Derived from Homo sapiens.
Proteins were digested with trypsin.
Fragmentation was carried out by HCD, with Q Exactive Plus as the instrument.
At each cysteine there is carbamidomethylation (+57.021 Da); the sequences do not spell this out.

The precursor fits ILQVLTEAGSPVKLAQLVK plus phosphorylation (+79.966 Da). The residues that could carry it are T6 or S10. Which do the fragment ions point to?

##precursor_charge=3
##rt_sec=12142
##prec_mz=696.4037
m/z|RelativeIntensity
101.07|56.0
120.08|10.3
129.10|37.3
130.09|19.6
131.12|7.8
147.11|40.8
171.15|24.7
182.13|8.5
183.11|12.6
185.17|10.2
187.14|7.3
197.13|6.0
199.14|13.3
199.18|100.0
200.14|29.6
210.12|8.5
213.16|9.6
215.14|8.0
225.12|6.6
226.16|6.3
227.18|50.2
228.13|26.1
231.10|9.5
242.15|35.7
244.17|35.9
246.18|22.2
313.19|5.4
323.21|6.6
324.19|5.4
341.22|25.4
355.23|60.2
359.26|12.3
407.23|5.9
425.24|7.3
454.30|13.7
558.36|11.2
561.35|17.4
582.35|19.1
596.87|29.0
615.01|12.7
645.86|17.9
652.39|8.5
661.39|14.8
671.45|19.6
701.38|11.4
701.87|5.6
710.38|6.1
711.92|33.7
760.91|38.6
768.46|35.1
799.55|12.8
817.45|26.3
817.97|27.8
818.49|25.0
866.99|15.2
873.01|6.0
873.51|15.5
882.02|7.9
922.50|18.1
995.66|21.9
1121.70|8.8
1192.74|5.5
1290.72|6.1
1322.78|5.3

Ion(s) y12++ at 645.86, y13++ at 710.38 and y12 at 1290.72: match for S10, no match for T6. The modification is on S10: ILQVLTEAGS(ph)PVKLAQLVK.

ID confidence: confident
Peaks accounted for:
147.11 → y1
246.18 → y2
359.26 → y3
244.17 → y4++
558.36 → y5
671.45 → y6
799.55 → y7
995.66 → y9
1290.72 → y12
645.86 → y12++
710.38 → y13++
760.91 → y14++
817.45 → y15++
866.99 → y16++
227.18 → b2
355.23 → b3
454.30 → b4
129.10 → y1-H2O
130.09 → y1-NH3
1121.70 → y11-H3PO4
561.35 → y11-H3PO4++
1192.74 → y12-H3PO4
596.87 → y12-H3PO4++
661.39 → y13-H3PO4++
701.38 → y13-H2O++
701.87 → y13-NH3++
711.92 → y14-H3PO4++
768.46 → y15-H3PO4++
882.02 → y17-H3PO4++
922.50 → y17-NH3++
199.18 → a2
185.17 → VL-CO internal
187.14 → LT-CO internal
197.13 → PV internal
200.14 → QV-CO internal
213.16 → VL internal
215.14 → LT internal
228.13 → QV internal
231.10 → TE internal
242.15 → LQ internal
313.19 → LAQ internal
341.22 → LQV internal
101.07 → imm Q